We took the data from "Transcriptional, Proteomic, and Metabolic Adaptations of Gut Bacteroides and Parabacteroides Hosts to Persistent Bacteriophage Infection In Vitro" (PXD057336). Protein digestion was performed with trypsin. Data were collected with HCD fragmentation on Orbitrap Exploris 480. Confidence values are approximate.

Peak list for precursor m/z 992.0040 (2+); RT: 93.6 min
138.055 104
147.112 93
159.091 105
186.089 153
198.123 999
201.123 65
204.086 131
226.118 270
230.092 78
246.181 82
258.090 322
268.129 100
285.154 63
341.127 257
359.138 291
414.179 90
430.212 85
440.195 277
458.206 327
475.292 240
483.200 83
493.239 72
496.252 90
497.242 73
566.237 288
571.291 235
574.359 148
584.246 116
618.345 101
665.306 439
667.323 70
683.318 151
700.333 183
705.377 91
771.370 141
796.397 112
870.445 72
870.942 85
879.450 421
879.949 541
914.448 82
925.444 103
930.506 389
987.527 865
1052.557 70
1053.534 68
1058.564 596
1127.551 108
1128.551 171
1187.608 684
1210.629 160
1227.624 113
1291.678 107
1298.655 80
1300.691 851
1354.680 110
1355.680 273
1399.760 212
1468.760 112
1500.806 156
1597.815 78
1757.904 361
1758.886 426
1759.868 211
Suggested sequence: TVWGETVSASFLSPSTVSK (90%)
Molecular formula: C89H139N21O30
Calculated mass: 1981.9997 Da
Matched intensity: 6%
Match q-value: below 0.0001
Residues the ladder does not order: T1-V2, W3-V7, S8-A9, S10-L12, P14-S18
Interpreted peaks:
- y_1, 147.112
- immonium W, 159.091
- b_2, 201.123
- y_6, 618.345
- y_7, 705.377
- y_10, 1052.557
- y_12, 1210.629
- y_13-H2O, 1291.678
Likely co-fragmented peptide: GQVTELGAVNVM[Oxidation]TGIYTGR (2+), giving b_3 285.154, y_4 496.252, y_10 1127.551, y_13 1354.680